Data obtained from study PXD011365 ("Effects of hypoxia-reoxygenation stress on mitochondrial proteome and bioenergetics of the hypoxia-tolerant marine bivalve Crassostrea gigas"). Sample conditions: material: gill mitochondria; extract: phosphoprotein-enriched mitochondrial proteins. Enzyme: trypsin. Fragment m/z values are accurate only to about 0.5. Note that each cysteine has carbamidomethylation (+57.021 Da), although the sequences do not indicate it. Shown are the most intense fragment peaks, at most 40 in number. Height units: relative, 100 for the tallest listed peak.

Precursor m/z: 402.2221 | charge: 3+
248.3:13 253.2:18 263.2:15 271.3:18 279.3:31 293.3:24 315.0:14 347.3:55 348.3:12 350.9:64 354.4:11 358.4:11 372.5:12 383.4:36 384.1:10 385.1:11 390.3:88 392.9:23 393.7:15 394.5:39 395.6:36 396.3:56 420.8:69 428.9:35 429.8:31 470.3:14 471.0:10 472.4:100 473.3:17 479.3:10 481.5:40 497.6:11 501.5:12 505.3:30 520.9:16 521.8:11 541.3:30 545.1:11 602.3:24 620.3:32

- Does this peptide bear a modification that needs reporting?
  No, none to report.

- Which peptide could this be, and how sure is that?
  SRLDLDSAVTK
Chance of being right: 99%

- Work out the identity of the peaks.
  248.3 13 y2
253.2 18 y5++
263.2 15 ?
271.3 18 ?
279.3 31 ?
293.3 24 b5++
315.0 14 ?
347.3 55 y3
348.3 12 ?
350.9 64 b6++
354.4 11 ?
358.4 11 ?
372.5 12 ?
383.4 36 ?
384.1 10 ?
385.1 11 ?
390.3 88 ?
392.9 23 ?
393.7 15 ?
394.5 39 b7++
395.6 36 ?
396.3 56 p-H2O+++
420.8 69 ?
428.9 35 ?
429.8 31 ?
470.3 14 ?
471.0 10 ?
472.4 100 b4
473.3 17 b4 M+1
479.3 10 b9++
481.5 40 y9++
497.6 11 ?
501.5 12 ?
505.3 30 y5
520.9 16 ?
521.8 11 ?
541.3 30 ?
545.1 11 ?
602.3 24 ?
620.3 32 y6

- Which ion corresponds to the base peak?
  The ion at m/z 472.4 is b4, corresponding to the first 4 residues (SRLD), charge 1+.

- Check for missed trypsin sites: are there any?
  Yes, 1; the enzyme did not cut after R2.

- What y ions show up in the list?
  y2, y3, y5, y6 and y9.